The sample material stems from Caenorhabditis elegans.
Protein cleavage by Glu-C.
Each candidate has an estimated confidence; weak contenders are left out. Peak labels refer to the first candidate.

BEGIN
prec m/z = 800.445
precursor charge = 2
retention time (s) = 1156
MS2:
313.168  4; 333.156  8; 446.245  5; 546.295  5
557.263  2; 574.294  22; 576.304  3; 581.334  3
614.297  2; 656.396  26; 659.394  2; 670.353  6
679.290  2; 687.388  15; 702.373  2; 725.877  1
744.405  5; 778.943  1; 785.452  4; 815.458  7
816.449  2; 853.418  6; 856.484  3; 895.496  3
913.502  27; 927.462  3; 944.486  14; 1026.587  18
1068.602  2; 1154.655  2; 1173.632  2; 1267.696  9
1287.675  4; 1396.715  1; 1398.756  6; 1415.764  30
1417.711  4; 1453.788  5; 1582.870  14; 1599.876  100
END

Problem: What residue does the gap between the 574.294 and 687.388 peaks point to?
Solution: The gap amounts to 113.094; the matching residue is leucine or isoleucine (L/I) at residue mass 113.084.

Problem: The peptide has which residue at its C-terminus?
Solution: It is glutamate (E).

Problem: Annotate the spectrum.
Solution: parent 1599.876, y13 1415.764, y9 913.502, y6 656.396, b5 574.294, y10 1026.587, b6 687.388, b9 944.486, b12 1267.696, b6-NH3 670.353, b7 744.405, y7 785.452, y12 1287.675, y8 856.484, b9-NH3 927.462, y9-H2O 895.496, y11 1173.632, b5-NH3 557.263, a6 659.394

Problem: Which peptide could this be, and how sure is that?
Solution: AIQNFIGAEPLIKGE
Confidence: 0.99

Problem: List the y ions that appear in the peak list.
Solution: y6, y7, y8, y9, y10, y11, y12 and y13.

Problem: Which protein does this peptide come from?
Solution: Aspartic protease 4 (asp-4, Q21966), residues 313 to 327.

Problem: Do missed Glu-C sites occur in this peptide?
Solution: No site was missed.

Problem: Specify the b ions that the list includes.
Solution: b5, b6, b7, b9 and b12.